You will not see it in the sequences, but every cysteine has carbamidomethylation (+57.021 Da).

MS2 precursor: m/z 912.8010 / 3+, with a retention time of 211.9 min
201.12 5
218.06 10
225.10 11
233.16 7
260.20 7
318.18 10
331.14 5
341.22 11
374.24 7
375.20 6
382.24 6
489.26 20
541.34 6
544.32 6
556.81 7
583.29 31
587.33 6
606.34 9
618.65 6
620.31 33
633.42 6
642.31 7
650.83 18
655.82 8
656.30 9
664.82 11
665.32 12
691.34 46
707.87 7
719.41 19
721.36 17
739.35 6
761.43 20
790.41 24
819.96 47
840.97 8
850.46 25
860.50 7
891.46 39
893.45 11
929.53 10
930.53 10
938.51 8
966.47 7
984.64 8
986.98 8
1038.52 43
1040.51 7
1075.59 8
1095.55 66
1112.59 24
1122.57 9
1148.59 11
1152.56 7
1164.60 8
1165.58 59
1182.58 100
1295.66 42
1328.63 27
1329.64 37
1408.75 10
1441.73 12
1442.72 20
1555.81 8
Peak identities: 260.20 y(2) +LK, 374.24 y(3) +N, 489.26 y(4) +D, 620.31 y(5) +M, 691.34 y(6) +A, 790.41 y(7) +V, 891.46 y(8) +T, 1038.52 y(9) +F, 1095.55 y(10) +G, 1182.58 y(11) +S, 1295.66 y(12) +L, 1408.75 y(13) +L, 1122.57 y(22)++, 606.34 b(5), 719.41 b(6) +L, 850.46 b(7) +M, 1165.58 b(12), 583.29 b(12)++, 1328.63 b(13) +Y, 664.82 b(13)++, 1441.73 b(14) +L, 721.36 b(14)++, 655.82 b(13)-H2O++, 656.30 b(13)-NH3++, 201.12 int. LS, 665.32 b(13)++ iso1, 1329.64 b(13) iso1, 1442.72 b(14) iso1
Interpretation: (+43.01)-SHPKLLMSGGGGYLLSGFTVAMDNLK (probable)
Modified residues: carbamylation on the N-terminus
Elemental formula: C121H194N32O36S2
Precursor mass error: +1.3 ppm
From protein: tRNA (adenine(58)-N(1))-methyltransferase non-catalytic subunit TRM6 (TRMT6, Q9UJA5)
Location: 440-465
Measured neutral mass: 2735.381 Da
Residues whose order the peaks leave open: S1-K4, S8-G12, L25-K26

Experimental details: Sample source (organism): Homo sapiens. Digestion: trypsin. Fragmentation used: HCD.